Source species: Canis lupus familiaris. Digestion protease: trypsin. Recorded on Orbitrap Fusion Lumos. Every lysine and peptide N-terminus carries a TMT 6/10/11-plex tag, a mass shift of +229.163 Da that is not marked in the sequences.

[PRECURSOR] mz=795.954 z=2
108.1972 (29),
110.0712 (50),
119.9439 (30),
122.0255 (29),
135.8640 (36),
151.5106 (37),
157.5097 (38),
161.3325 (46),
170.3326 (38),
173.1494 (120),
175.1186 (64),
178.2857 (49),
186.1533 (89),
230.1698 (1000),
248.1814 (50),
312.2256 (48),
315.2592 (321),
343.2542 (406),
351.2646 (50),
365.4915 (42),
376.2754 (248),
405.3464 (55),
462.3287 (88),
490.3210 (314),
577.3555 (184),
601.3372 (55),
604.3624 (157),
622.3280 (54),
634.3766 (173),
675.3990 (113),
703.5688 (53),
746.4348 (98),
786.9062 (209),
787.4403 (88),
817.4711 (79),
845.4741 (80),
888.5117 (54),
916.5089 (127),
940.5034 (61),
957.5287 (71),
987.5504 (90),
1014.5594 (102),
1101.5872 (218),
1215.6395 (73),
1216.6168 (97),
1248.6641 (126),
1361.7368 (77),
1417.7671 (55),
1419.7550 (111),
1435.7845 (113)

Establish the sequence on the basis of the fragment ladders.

Precursor at m/z 795.954 and 2+, hence neutral mass 1589.893 Da.

Take water plus a proton (19.018) as the start and read the y series from the C-terminus:
y1 376.2754: +357.2576 = K(+229.16)
y3 604.3624: +228.0870 = a mass that would fit M + P, or N + N
y4 675.3990: +71.0366 = A
y5 746.4348: +71.0358 = A
y7 957.5287: +211.0939 = a mass that would fit N + P
y8 1014.5594: +57.0307 = G
y10 1248.6641: +234.1047 = a mass that would fit A + Y, or F + S, or H + P
MH+ - last y ion: 342.24 = L/I with the terminal +229.16

b-ion series, N-terminus onward, starting at 1.007 (a proton):
b1 343.2542: +342.2469 = L/I with the terminal +229.16
b2 490.3210: +147.0668 = F
b3 577.3555: +87.0345 = S
b4 634.3766: +57.0211 = G
b6 845.4741: +211.0975 = a mass that would fit N + P
b7 916.5089: +71.0348 = A
b8 987.5504: +71.0415 = A
b9 1101.5872: +114.0368 = N
b10 1215.6395: +114.0523 = N
Last b ion to MH+ minus water: 357.25 = K(+229.16)

What the steps support is LFSG<gap 211.0975>AANNK; they leave the rest open. Read L as L or I.

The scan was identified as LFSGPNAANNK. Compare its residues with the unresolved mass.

The gap of 211.0975 is PN, calculated 211.096.
Whole peptide: calculated 1589.893 Da, measured 1589.893.

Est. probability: 99%
Ion assignments:
376.2754: y1
604.3624: y3
675.3990: y4
746.4348: y5
957.5287: y7
1014.5594: y8
1248.6641: y10
343.2542: b1
490.3210: b2
577.3555: b3
634.3766: b4
845.4741: b6
916.5089: b7
987.5504: b8
1101.5872: b9
1215.6395: b10
940.5034: y7-NH3
315.2592: a1
462.3287: a2
888.5117: a7
787.4403: precursor-NH3^2
230.1698: cleaved tag